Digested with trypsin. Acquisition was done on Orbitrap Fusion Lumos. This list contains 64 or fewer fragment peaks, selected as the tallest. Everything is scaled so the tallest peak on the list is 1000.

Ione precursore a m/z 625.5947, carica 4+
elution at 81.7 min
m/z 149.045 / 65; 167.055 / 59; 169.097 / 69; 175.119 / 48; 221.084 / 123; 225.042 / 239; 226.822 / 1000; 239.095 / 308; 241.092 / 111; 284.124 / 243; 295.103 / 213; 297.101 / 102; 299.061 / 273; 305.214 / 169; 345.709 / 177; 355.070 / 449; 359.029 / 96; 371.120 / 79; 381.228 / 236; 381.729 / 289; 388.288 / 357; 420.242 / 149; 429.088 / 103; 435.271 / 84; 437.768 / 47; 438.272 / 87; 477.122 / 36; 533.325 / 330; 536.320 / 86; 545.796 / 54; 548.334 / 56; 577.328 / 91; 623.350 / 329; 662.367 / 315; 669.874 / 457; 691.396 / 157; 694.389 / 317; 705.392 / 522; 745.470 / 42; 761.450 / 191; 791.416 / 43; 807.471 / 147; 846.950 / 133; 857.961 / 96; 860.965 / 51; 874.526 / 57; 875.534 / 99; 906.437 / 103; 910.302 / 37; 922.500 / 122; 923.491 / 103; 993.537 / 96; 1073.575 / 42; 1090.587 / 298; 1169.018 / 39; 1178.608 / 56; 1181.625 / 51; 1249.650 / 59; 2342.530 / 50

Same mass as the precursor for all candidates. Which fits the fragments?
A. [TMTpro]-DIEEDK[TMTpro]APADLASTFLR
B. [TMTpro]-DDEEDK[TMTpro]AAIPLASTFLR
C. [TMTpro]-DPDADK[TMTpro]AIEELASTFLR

[TMTpro]-DIEEDK[TMTpro]APADLASTFLR, option A.

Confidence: 0.99
Explained peaks:
mz,ion
705.392,b7(2+)
669.874,b6(2+)
533.325,b2
623.350,y5
694.389,y6
662.367,b3
1090.587,y10
284.124,internal PAD
305.214,whole tag
420.242,b1
807.471,y7
846.950,b10(2+)
922.500,y8
906.437,b5
993.537,y9
536.320,y4
435.271,y3
545.796,y10(2+)
175.119,y1
791.416,b4